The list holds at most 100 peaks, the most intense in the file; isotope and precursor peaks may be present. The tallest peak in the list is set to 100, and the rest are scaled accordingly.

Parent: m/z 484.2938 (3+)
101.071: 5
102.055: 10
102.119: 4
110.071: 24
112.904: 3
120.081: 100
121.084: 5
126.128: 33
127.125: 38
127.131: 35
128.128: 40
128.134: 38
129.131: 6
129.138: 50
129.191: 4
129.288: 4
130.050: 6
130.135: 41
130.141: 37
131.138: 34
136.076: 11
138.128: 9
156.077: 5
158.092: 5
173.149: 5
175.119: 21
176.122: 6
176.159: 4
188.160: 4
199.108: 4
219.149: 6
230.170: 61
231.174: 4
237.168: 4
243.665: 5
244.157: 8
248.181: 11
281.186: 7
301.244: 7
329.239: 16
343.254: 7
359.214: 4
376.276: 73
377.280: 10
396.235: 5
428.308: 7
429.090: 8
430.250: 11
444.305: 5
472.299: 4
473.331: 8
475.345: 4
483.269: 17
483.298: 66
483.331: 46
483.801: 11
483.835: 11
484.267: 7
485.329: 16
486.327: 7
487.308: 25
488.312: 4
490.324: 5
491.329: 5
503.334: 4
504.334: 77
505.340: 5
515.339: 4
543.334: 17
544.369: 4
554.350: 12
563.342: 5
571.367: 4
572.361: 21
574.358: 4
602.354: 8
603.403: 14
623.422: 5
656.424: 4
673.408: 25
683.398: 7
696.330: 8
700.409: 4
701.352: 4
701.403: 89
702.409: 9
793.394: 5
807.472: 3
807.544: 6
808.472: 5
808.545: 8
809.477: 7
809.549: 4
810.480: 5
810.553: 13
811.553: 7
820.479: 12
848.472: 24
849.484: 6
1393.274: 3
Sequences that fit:
1) [TMT6plex]-VVGSEFVQK[TMT6plex] (prob. 99%)
Mods: a TMT 6/10/11-plex tag on the N-terminus and a TMT 6/10/11-plex tag on K9
Molecular formula: C61[13C]8H113N13[15N]2O18
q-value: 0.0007
Measured neutral mass: 1449.860 Da
Order not fixed by the main ion series: G3-S4
Fragment matches:
- y1, 376.28
- y2, 504.33
- y3, 603.40
- b1, 329.24
- b2, 428.31
- b4, 572.36
- b5, 701.40
- b6, 848.47
- y2-H2O, 486.33
- y2-NH3, 487.31
- y2-NH3++, 244.16
- b4-H2O, 554.35
- b5-H2O, 683.40
- a1, 301.24
- a4, 544.37
- a5, 673.41
- a6, 820.48
- imm(Q), 101.07
- imm(E), 102.06
- imm(F), 120.08
- cleaved tag, 230.17
- tag reporter, 126.13
- tag reporter, 127.13
- tag reporter, 127.13
- tag reporter, 128.13
- tag reporter, 128.13
- tag reporter, 129.13
- tag reporter, 129.14
- tag reporter, 130.14
- tag reporter, 130.14
- tag reporter, 131.14
- imm(F) isotope, 121.08
- cleaved tag isotope, 231.17
- y1 isotope, 377.28
- y2-NH3 isotope, 488.31
- y2 isotope, 505.34
- b5 isotope, 702.41

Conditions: This one is from Rattus norvegicus. RIPA lysis, TCEP reduction, iodoacetamide alkylation, methanol/chloroform precipitation, trypsin/LysC digestion, TMT10plex labelling and pooling, TiO2 phosphopeptide enrichment; nano RP-LC MS/MS on an LTQ Orbitrap Elite with C18 PepMap columns. Recorded for this sample: strain: INS-1E; material: cell lysate; medium: Krebs-Ringer bicarbonate HEPES buffer; multiplexed conditions: high glucose 16.7 mM and low glucose 2.5 mM at 5, 30 and 60 min. The protease here was trypsin. What were the spectra measured on? LTQ Orbitrap Elite.